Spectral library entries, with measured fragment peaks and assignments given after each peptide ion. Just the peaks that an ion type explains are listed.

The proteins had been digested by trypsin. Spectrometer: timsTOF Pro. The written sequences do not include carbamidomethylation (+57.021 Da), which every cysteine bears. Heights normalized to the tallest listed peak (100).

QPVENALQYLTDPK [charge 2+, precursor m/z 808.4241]
* peak 244.163 / 31 <y2+>
* peak 436.220 / 14 <b4-H2O+>
* peak 460.240 / 26 <y4+>
* peak 506.259 / 9 <int QYLT>
* peak 551.248 / 36 <b5-NH3+>
* peak 573.323 / 52 <y5+>
* peak 621.293 / 19 <b6-H2O+>
* peak 622.284 / 100 <b6-NH3+>
* peak 639.311 / 17 <b6+>
* peak 734.374 / 10 <b7-H2O+>
* peak 744.401 / 12 <y13++>
* peak 847.422 / 13 <y7-NH3+>
* peak 880.462 / 10 <b8+>
* peak 977.529 / 44 <y8+>
* peak 1025.497 / 30 <b9-H2O+>
* peak 1048.566 / 31 <y9+>
* peak 1162.608 / 38 <y10+>
* peak 1291.652 / 27 <y11+>
* peak 1354.661 / 39 <b12-H2O+>
* peak 1487.780 / 24 <y13+>
Reliability: high

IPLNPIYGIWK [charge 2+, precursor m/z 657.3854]
* peak 316.164 / 3 <y2-NH3+>
* peak 324.224 / 5 <b3+>
* peak 325.186 / 24 <int PLN>
* peak 333.190 / 8 <y2+>
* peak 422.241 / 7 <int PLNP>
* peak 431.227 / 9 <int PIYG>
* peak 438.267 / 10 <b4+>
* peak 446.272 / 4 <y3+>
* peak 487.262 / 3 <y8-NH3++>
* peak 488.249 / 2 <int NPIY>
* peak 503.297 / 15 <y4+>
* peak 507.328 / 3 <a5+>
* peak 535.320 / 5 <b5+>
* peak 544.310 / 11 <int PIYGI>
* peak 666.359 / 28 <y5+>
* peak 698.388 / 7 <int PLNPIY>
* peak 730.388 / 8 <int PIYGIW>
* peak 779.440 / 8 <y6+>
* peak 868.492 / 9 <b8+>
* peak 876.496 / 100 <y7+>
* peak 973.509 / 3 <y8-NH3+>
* peak 981.572 / 5 <b9+>
* peak 990.539 / 55 <y8+>
* peak 1103.620 / 24 <y9+>
* peak 1183.650 / 9 <y10-NH3+>
* peak 1200.674 / 62 <y10+>
* peak 1313.759 / 37 <parent+>
Reliability: high

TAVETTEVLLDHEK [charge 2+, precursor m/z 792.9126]
* peak 231.097 / 9 <int ET>
* peak 258.143 / 5 <y2-H2O+>
* peak 272.159 / 6 <b3+>
* peak 395.208 / 5 <y3-H2O+>
* peak 401.202 / 12 <b4+>
* peak 413.211 / 12 <y3+>
* peak 484.234 / 7 <b5-H2O+>
* peak 528.240 / 18 <y4+>
* peak 583.808 / 6 <y10-H2O++>
* peak 641.320 / 37 <y5+>
* peak 657.332 / 7 <y11++>
* peak 697.865 / 20 <y12-H2O++>
* peak 736.398 / 5 <y6-H2O+>
* peak 754.410 / 56 <y6+>
* peak 783.907 / 22 <parent-H2O++>
* peak 831.409 / 7 <b8+>
* peak 835.468 / 7 <y7-H2O+>
* peak 853.476 / 37 <y7+>
* peak 982.519 / 48 <y8+>
* peak 1083.565 / 33 <y9+>
* peak 1184.613 / 63 <y10+>
* peak 1295.651 / 8 <y11-H2O+>
* peak 1313.664 / 13 <y11+>
* peak 1412.729 / 55 <y12+>
* peak 1483.756 / 15 <y13+>
* peak 1584.806 / 100 <parent+>
Reliability: high

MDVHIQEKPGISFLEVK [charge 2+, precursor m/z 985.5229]
* peak 483.200 / 1 <b4+>
* peak 596.283 / 2 <b5+>
* peak 635.372 / 1 <y5+>
* peak 812.957 / 2 <y14++>
* peak 862.491 / 4 <y15++>
* peak 912.464 / 4 <b16++>
* peak 981.483 / 2 <b8+>
* peak 989.565 / 3 <y9+>
* peak 1117.649 / 1 <y10+>
* peak 1724.863 / 5 <b15+>
* peak 1970.037 / 100 <parent+>
Reliability: high

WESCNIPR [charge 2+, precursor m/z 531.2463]
* peak 248.068 / 2 <int SC>
* peak 255.143 / 4 <y2-NH3+>
* peak 272.170 / 6 <y2+>
* peak 275.081 / 1 <int CN>
* peak 288.134 / 2 <a2+>
* peak 316.129 / 2 <b2+>
* peak 362.111 / 3 <int SCN>
* peak 385.254 / 5 <y3+>
* peak 475.197 / 2 <int SCNI>
* peak 482.272 / 5 <y4-NH3+>
* peak 491.155 / 2 <int ESCN>
* peak 499.298 / 10 <y4+>
* peak 522.732 / 2 <parent-NH3++>
* peak 642.301 / 3 <y5-NH3+>
* peak 659.328 / 19 <y5+>
* peak 660.208 / 2 <b5-NH3+>
* peak 746.360 / 100 <y6+>
* peak 857.390 / 18 <y7-H2O+>
* peak 875.402 / 68 <y7+>
Reliability: high